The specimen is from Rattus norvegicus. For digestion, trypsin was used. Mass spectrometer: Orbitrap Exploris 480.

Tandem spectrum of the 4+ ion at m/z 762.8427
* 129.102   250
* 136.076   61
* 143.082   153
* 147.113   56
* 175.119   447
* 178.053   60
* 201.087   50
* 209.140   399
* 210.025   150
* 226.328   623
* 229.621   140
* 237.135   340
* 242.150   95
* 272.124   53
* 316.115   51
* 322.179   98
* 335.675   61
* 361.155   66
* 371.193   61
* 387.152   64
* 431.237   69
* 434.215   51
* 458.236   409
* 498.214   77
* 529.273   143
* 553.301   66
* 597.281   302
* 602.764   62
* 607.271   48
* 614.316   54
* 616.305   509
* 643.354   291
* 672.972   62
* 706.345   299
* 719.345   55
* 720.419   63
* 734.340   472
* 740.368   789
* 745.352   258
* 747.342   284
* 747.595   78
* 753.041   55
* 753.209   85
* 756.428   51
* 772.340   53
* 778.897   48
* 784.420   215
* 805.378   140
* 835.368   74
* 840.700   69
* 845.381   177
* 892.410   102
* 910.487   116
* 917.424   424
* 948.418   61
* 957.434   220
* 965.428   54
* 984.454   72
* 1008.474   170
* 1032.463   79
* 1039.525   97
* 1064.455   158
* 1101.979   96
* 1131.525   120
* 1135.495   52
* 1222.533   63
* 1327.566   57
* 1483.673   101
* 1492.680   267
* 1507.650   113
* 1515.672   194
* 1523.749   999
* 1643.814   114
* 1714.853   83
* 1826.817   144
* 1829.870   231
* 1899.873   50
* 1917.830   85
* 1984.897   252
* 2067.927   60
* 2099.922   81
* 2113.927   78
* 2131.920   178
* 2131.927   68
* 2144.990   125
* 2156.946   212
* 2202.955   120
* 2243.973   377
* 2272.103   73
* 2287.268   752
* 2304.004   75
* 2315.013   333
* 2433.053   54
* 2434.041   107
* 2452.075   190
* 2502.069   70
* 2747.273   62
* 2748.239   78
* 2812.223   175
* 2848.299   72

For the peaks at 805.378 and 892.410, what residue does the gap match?
With a residue mass of 87.032, serine (S) matches the gap of 87.032.

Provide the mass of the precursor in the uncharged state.
A neutral mass of 3047.342 Da follows from (m/z − 1.00728) × 4.

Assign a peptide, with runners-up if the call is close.
1. HVM[Oxidation]NVHASGDASHTARDDVDATESAPADR 0.99

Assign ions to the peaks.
{"616.305": "y6", "734.340": "b6", "175.119": "y1", "917.424": "y9", "458.236": "y4", "209.140": "a2", "2243.973": "y22", "237.135": "b2", "2315.013": "y23", "597.281": "b5", "706.345": "a6", "745.352": "y7", "1984.897": "y19", "957.434": "y18++", "2156.946": "y21", "2452.075": "y24", "2131.920": "b20", "845.381": "y16++", "2812.223": "y27", "1064.455": "b10", "1826.817": "y17", "529.273": "y5", "805.378": "b7", "229.621": "y4++", "2202.955": "b21", "1131.525": "y11", "2434.041": "y24-H2O", "892.410": "b8", "1101.979": "b21++", "1917.830": "b18", "2099.922": "y20", "1032.463": "y10", "2113.927": "b20-H2O", "498.214": "b4", "2304.004": "b22", "2502.069": "b24-H2O", "840.700": "b24+++", "361.155": "internal VM[Oxidation]N", "1222.533": "b12", "672.972": "b19+++", "602.764": "b12-H2O++", "948.418": "y18-H2O++", "2067.927": "b20-CH4SO", "2433.053": "b23", "772.340": "y23+++", "1135.495": "b11", "434.215": "b4-CH4SO"}

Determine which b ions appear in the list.
b2, b4, b5, b6, b7, b8, b10, b11, b12, b18, b19, b20, b21, b22, b23 and b24.

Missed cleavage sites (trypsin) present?
Missed sites: 1, after R16.

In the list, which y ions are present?
y1, y4, y5, y6, y7, y9, y10, y11, y16, y17, y18, y19, y20, y21, y22, y23, y24 and y27.